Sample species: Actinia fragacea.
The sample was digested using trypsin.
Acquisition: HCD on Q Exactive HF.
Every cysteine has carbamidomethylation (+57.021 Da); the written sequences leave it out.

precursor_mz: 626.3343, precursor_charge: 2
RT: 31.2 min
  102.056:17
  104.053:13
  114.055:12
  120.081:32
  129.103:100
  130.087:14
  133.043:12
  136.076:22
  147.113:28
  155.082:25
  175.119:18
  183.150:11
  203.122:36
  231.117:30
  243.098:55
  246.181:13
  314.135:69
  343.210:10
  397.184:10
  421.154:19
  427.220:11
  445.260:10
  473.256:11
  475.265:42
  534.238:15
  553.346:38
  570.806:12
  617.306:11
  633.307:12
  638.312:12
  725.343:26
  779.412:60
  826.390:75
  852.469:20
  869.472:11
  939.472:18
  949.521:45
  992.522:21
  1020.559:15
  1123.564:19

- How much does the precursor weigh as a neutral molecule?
  Taking the proton mass 1.00728 off the m/z and then multiplying by 2 gives 1250.654 Da.

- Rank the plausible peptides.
  KMNVPYCIVK (very strong, 99%)

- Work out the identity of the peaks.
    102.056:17 unassigned
  104.053:13 imm M
  114.055:12 unassigned
  120.081:32 unassigned
  129.103:100 y1-H2O
  130.087:14 y1-NH3
  133.043:12 imm C(cam)
  136.076:22 imm Y
  147.113:28 y1
  155.082:25 unassigned
  175.119:18 unassigned
  183.150:11 unassigned
  203.122:36 unassigned
  231.117:30 unassigned
  243.098:55 unassigned
  246.181:13 y2
  314.135:69 unassigned
  343.210:10 unassigned
  397.184:10 unassigned
  421.154:19 unassigned
  427.220:11 unassigned
  445.260:10 a4
  473.256:11 b4
  475.265:42 unassigned
  534.238:15 unassigned
  553.346:38 unassigned
  570.806:12 unassigned
  617.306:11 unassigned
  633.307:12 unassigned
  638.312:12 unassigned
  725.343:26 unassigned
  779.412:60 y6
  826.390:75 unassigned
  852.469:20 unassigned
  869.472:11 unassigned
  939.472:18 unassigned
  949.521:45 unassigned
  992.522:21 y8
  1020.559:15 unassigned
  1123.564:19 y9

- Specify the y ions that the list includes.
  y1, y2, y6, y8 and y9.

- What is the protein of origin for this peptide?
  60S ribosomal protein L7a (LOC116298215, A0A6P8I3M9, Actinia tenebrosa), residues 176 to 185.